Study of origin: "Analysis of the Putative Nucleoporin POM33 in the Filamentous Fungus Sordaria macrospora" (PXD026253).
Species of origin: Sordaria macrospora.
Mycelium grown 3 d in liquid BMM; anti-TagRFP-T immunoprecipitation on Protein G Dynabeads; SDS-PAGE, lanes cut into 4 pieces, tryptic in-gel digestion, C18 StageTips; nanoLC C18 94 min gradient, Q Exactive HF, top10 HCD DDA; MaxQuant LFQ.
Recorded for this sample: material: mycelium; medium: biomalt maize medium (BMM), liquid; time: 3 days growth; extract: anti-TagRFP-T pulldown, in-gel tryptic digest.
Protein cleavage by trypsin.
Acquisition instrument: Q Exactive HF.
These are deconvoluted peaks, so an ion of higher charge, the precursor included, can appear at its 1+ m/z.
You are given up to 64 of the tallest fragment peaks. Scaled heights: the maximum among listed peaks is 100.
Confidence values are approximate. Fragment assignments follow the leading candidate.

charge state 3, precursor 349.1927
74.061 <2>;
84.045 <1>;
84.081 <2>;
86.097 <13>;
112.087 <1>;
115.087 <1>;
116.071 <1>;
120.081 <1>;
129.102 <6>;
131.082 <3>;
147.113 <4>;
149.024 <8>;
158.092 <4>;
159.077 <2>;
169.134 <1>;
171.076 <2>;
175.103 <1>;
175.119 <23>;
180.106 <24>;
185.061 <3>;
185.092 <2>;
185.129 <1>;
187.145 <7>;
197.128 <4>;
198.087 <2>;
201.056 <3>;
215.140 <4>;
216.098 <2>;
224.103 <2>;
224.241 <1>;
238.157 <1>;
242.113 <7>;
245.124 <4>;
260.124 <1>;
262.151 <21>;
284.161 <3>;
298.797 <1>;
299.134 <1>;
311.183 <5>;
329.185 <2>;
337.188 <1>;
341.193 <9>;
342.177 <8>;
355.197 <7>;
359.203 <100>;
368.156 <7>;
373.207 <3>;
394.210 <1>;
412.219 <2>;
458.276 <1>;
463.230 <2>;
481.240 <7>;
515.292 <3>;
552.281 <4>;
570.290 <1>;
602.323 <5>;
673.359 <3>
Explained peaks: y1 at 175.119, y2 at 262.151, y3 at 359.203, y3 2+ at 180.106, y4 at 458.276, y5 at 515.292, y6 at 602.323, y7 at 673.359, y7 2+ at 337.188, b2 at 159.077, b3 at 260.124, b4 at 373.207, y1-NH3 at 158.092, y2-NH3 at 245.124, y3-H2O at 341.193, y3-NH3 at 342.177, b3-H2O at 242.113, b4-H2O at 355.197, b7-H2O at 570.290, a2 at 131.082, internal VP-CO at 169.134, internal PS at 185.092, internal LA at 185.129, internal TL-CO at 187.145, internal VP at 197.128, internal ASG-H2O at 198.087, internal TL at 215.140, internal ASG at 216.098, internal VPS at 284.161, internal LASG at 329.185, immonium T at 74.061, immonium L/I at 86.097, immonium R-NH3 at 112.087
Peptide candidates:
#1 ASTLASGVPSR 99%
Modified residues: none
Precursor error: -0.1 ppm
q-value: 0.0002
Order not fixed by the main ion series: A1-S2